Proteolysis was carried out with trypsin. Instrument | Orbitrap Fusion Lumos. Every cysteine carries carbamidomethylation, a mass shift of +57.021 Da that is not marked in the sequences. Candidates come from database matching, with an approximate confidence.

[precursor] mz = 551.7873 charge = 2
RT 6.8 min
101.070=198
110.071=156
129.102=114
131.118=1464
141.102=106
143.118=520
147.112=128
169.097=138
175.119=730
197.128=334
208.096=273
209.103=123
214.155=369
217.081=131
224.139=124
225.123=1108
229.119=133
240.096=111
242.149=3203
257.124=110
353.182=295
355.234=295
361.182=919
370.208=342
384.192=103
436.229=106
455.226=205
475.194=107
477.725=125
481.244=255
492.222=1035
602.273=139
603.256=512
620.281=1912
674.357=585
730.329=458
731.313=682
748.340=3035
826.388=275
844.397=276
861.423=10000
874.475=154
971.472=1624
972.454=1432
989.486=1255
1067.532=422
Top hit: IQLQQMGER (secure, 99%)
Chemical formula: C45H79N15O15S
Monoisotopic mass: 1101.5601 Da
Intensity explained: 83%
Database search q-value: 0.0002
Measured neutral mass: 1101.560 Da
Peak labels: 101.070 immonium Q; 175.119 y1; 214.155 a2; 224.139 b2-H2O; 225.123 b2-NH3; 242.149 b2; 257.124 internal-QQ; 355.234 b3; 361.182 y3; 370.208 internal-QLQ; 475.194 y4-NH3; 492.222 y4; 602.273 y5-H2O; 603.256 y5-NH3; 620.281 y5; 730.329 y6-H2O; 731.313 y6-NH3; 748.340 y6; 844.397 y7-NH3; 861.423 y7; 971.472 y8-H2O; 972.454 y8-NH3; 989.486 y8